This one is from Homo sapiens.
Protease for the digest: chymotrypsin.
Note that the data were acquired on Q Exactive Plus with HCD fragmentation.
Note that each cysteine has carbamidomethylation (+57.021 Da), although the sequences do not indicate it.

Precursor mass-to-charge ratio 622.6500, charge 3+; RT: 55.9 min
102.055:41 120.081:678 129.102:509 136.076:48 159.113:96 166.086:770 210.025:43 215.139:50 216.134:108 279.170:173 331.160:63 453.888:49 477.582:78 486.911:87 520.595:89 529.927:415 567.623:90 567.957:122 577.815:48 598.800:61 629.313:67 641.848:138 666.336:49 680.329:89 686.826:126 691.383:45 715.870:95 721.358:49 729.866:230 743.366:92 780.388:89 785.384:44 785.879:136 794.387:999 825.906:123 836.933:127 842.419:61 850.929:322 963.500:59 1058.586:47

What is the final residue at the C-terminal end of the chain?
It is phenylalanine (F).

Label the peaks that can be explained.
166.086 -> y(1), 279.170 -> y(2), 963.500 -> y(7), 825.906 -> y(13)++, 216.134 -> b(2), 331.160 -> b(3), 598.800 -> b(10)++, 680.329 -> b(11)++, 729.866 -> b(12)++, 794.387 -> b(13)++, 850.929 -> b(14)++, 721.358 -> b(12)-NH3++, 785.384 -> b(13)-H2O++, 785.879 -> b(13)-NH3++, 842.419 -> b(14)-NH3++, 102.055 -> immonium E, 120.081 -> immonium F, 136.076 -> immonium Y

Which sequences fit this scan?
SKDKANMQHRYVELF (very high)

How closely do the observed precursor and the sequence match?
Calculated m/z: 622.6491; error: +1.5 ppm.

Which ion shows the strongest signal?
The peak at m/z 794.387 belongs to b(13)++, i.e. the first 13 residues (SKDKANMQHRYVE), charge 2+.